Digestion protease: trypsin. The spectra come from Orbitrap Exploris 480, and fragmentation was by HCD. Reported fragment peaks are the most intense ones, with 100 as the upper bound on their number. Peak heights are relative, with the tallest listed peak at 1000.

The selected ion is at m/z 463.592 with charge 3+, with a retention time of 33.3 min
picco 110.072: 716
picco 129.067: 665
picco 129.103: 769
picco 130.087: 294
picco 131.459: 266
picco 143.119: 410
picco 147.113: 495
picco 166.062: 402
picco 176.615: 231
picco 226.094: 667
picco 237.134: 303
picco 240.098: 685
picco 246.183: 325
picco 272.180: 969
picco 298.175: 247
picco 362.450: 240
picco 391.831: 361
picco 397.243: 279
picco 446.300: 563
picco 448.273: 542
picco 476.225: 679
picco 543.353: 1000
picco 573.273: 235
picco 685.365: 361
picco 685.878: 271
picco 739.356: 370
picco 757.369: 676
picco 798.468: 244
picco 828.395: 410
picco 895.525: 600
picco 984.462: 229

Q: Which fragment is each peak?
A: 147.113 -> y1, 246.183 -> y2, 446.300 -> y4, 543.353 -> y5, 272.180 -> y5++, 798.468 -> y8, 895.525 -> y9, 448.273 -> y9++, 129.103 -> y1-H2O, 130.087 -> y1-NH3, 240.098 -> b2-H2O, 476.225 -> b4-H2O, 573.273 -> b5-H2O, 757.369 -> b7-H2O, 828.395 -> b8-H2O, 237.134 -> internal VH, 298.175 -> internal PTV, 397.243 -> internal PTVV, 110.072 -> imm(H)

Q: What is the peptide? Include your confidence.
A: EQVHPPSAPTVVK
Estimated confidence: 99%